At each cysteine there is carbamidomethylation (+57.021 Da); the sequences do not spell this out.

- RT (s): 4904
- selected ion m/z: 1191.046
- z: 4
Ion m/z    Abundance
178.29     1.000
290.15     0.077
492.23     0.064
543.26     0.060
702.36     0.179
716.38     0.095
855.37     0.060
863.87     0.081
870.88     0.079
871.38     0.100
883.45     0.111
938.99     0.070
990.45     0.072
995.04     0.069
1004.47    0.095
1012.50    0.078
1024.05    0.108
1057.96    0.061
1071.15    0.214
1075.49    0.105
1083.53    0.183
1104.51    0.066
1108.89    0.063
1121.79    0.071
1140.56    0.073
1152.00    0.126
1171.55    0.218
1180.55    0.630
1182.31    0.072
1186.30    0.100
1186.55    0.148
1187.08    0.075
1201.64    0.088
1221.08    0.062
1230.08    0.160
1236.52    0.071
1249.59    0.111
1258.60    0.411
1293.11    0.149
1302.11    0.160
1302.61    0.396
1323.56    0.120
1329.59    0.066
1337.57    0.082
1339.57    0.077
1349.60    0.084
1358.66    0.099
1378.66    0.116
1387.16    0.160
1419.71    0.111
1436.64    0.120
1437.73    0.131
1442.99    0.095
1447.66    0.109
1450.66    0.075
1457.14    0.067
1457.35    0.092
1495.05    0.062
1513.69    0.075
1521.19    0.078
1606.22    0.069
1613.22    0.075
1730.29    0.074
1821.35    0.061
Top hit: HDREQYQLFCDSFP(+15.99)FETTPDQAQAINAVLSDMCQPLAMDR [35%] / HDREQYQLFCDSFPFETTP(+15.99)DQAQAINAVLSDMCQPLAMDR [30%] / HDREQYQLFCDSFPFETTPDQAQAINAVLSDM(+15.99)CQPLAMDR [15%] / H(+15.99)DREQYQLFCDSFPFETTPDQAQAINAVLSDMCQPLAMDR [5%]
The peaks do not settle the modification site.
Protein match: Transcription-repair-coupling factor (mfd, P30958)
Measured neutral mass: 4760.155 Da
Peak labels (top candidate): 290.15 (y2 +DR) | 492.23 (y4 +AM) | 702.36 (y6 +PL) | 990.45 (y8 +CQ) | 1236.52 (y10 +DM) | 1323.56 (y11 +S) | 1436.64 (y12 +L) | 863.87 (b13++) | 1521.19 (b25++) | 1447.66 (b37+++)

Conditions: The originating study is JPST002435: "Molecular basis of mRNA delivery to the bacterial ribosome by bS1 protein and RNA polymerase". Taxon: Escherichia coli. The sample: fraction: peptide SEC fraction 5. The sample was digested using trypsin. The instrument in this experiment was Orbitrap Fusion Lumos; ions were fragmented by HCD.